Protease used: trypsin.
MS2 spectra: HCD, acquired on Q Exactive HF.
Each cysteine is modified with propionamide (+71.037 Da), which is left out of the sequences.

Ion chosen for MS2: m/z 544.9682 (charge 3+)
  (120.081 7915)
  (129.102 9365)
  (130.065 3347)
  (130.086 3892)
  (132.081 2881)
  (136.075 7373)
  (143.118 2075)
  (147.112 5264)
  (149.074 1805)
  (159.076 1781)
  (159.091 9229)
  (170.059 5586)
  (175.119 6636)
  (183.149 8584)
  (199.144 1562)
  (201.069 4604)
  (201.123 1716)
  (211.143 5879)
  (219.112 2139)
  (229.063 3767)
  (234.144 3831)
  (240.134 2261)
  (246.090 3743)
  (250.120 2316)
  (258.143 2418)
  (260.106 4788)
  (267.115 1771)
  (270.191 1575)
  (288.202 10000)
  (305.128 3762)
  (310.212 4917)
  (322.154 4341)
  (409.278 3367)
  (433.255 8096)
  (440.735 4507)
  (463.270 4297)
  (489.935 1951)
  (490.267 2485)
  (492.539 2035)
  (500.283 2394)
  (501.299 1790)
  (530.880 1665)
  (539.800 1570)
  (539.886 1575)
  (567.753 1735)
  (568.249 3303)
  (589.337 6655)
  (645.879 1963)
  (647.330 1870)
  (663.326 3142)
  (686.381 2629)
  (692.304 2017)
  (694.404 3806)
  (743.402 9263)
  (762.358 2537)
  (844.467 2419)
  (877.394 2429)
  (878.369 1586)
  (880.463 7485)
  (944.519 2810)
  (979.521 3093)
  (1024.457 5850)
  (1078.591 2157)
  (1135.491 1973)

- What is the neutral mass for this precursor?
  1631.883 Da; that is (m/z − 1.00728) times 3.

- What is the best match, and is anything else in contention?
  MNPIVVVHGGGAGPISK
Confidence in the match: near certain
Close rivals: nothing close

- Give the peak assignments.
  y1-H2O: 129.102
y1-NH3: 130.086
y1: 147.112
b2-NH3: 229.063
y2: 234.144
b2: 246.090
int PIV: 310.212
int PIVV: 409.278
y10++: 440.735
y15+++: 463.270
y11++: 490.267
y5: 501.299
y12++: 539.800
y13++: 589.337
y14++: 645.879
y8: 686.381
y15++: 694.404
y9: 743.402
y10: 880.463
y11: 979.521
y12: 1078.591